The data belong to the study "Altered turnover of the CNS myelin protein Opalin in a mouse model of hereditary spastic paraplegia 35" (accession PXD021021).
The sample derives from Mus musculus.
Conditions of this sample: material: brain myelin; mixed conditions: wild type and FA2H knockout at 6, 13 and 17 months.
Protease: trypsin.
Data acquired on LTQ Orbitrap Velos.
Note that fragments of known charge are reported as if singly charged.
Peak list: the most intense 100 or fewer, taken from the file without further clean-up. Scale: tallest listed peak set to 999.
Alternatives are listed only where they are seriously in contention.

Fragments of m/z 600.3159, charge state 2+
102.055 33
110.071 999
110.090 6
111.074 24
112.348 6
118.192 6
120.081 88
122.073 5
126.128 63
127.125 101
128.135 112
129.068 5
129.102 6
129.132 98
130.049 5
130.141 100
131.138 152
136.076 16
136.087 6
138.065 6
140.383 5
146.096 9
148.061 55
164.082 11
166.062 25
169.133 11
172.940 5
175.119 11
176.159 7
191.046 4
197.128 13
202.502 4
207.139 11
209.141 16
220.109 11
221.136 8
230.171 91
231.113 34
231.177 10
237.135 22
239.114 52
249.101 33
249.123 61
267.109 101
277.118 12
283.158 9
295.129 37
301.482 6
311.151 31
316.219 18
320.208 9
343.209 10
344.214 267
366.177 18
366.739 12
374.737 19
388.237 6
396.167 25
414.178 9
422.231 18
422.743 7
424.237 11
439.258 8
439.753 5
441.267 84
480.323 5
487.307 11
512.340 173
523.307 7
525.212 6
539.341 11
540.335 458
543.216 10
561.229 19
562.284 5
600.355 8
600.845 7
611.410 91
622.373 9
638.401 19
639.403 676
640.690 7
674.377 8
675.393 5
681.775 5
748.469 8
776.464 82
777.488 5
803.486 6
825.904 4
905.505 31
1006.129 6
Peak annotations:
148.06 y1 +E
295.13 y2 +F
561.23 y4 +HE
344.21 b1 +[TMT6plex]-N
441.27 b2 +P
540.34 b3 +V
639.40 b4 +V
776.46 b5 +H
905.51 b6 +E
130.05 y1-H2O
277.12 y2-H2O
543.22 y4-H2O
424.24 b2-NH3
523.31 b3-NH3
622.37 b4-NH3
316.22 a1
512.34 a3
611.41 a4
748.47 a5
169.13 int(PV-CO)
197.13 int(PV)
209.14 int(VH-CO)
237.14 int(VH)
239.11 int(HE-CO)
249.10 int(HE-H2O)
267.11 int(HE)
366.18 int(VHE)
396.17 int(HEF-H2O)
414.18 int(HEF)
102.06 E immonium
110.07 H immonium
120.08 F immonium
230.17 cleaved tag
126.13 reporter
127.13 reporter
128.14 reporter
129.13 reporter
130.14 reporter
131.14 reporter
111.07 H immonium M+1
231.18 cleaved tag M+1
Suggested sequence: [TMT6plex]-NPVVHEFE, probability 99%
Modified residues: a TMT 6/10/11-plex tag on the N-terminus | Elemental formula: C52[13C]4H83N12[15N]O16 | Theoretical neutral mass: 1198.6185 Da | Precursor error: -1.1 ppm | Share of listed intensity explained: 89% | Cleavages seen: 7 of 7 | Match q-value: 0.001 | Source protein: Junctional adhesion molecule C (Jam3, Q9D8B7) | Residues: 40-47 | Order not fixed by the main ion series: none